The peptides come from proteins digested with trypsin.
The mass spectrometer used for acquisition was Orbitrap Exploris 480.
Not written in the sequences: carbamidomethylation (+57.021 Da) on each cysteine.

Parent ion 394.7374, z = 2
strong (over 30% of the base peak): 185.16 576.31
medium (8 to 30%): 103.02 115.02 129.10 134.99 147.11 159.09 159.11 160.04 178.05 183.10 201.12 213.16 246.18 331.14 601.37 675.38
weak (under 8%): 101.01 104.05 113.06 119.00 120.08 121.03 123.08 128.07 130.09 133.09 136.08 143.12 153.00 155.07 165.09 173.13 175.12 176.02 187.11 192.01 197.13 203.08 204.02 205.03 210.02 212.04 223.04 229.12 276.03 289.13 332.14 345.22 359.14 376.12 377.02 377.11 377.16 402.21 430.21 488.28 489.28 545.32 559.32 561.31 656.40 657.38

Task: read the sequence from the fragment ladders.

The precursor has m/z 394.7374 and charge 2+, which gives a neutral mass of 787.460 Da.

y ions: C-terminus first, starting mass water plus a proton (19.018):
y1 147.11: +128.09 = K
y2 246.18: +99.07 = V
y4 489.28: +243.10 = possibly D + Q, or E + N, or G + W (order not shown)
y5 576.31: +87.03 = S
y6 675.38: +99.07 = V
From the last y ion to the intact peptide (MH+): 113.09 = L/I

That gives LVS(243.10 Da)VK; these steps do not settle the rest. Each L may be isoleucine.

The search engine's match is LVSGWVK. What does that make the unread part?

GW accounts for the 243.10 gap (calc. 243.101).
The peptide's calculated mass is 787.459 Da.

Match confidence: 98%
Annotated peaks: 129.10 (y(1)-H2O), 130.09 (y(1)-NH3), 147.11 (y(1)), 159.09 (imm. W), 159.11 (internal VS-CO), 185.16 (a(2)), 187.11 (internal VS), 213.16 (b(2)), 246.18 (y(2)), 331.14 (internal SGW), 430.21 (internal VSGW), 489.28 (y(4)), 576.31 (y(5)), 675.38 (y(6))